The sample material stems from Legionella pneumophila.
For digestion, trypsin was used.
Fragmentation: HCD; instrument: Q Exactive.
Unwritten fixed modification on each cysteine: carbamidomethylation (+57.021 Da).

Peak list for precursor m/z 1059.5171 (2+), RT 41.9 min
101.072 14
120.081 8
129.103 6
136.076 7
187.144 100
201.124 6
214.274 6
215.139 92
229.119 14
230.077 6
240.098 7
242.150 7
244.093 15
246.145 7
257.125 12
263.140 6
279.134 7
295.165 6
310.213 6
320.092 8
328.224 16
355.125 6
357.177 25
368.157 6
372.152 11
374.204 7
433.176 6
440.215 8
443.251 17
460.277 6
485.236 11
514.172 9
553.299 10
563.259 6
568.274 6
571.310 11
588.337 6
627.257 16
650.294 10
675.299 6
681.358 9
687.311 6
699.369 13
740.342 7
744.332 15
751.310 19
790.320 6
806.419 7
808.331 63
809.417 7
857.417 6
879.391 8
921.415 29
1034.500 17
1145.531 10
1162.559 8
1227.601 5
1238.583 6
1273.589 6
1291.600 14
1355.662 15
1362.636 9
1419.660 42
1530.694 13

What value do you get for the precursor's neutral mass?
The m/z less the proton mass (1.00728), all multiplied by 2, is 2117.020 Da.

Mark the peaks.
295.165 (y2), 751.310 (y6), 808.331 (y7), 921.415 (y8), 1034.500 (y9), 1162.559 (y10), 1291.600 (y11), 1362.636 (y12), 1419.660 (y13), 215.139 (b2), 328.224 (b3), 443.251 (b4), 571.310 (b5), 699.369 (b6), 687.311 (y6-64), 744.332 (y7-64), 790.320 (y7-18), 857.417 (y8-64), 1145.531 (y10-17), 1227.601 (y11-64), 1273.589 (y11-18), 1355.662 (y13-64), 1530.694 (y14-17), 310.213 (b3-18), 553.299 (b5-18), 681.358 (b6-18), 809.417 (b8-18), 187.144 (a2), 201.124 (int. LD-28), 229.119 (int. LD), 242.150 (int. QL), 244.093 (int. DQ), 257.125 (int. QQ), 320.092 (int. GDM(ox)), 357.177 (int. LDQ), 372.152 (int. DQQ), 433.176 (int. GDM(ox)L), 485.236 (int. LDQQ), 101.072 (imm. Q), 136.076 (imm. Y)

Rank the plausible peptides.
  TILDQQGAEQLLGHGDM(ox)LY	high, 98%

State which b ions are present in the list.
b2, b3, b4, b5 and b6.

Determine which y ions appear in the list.
y2, y6, y7, y8, y9, y10, y11, y12 and y13.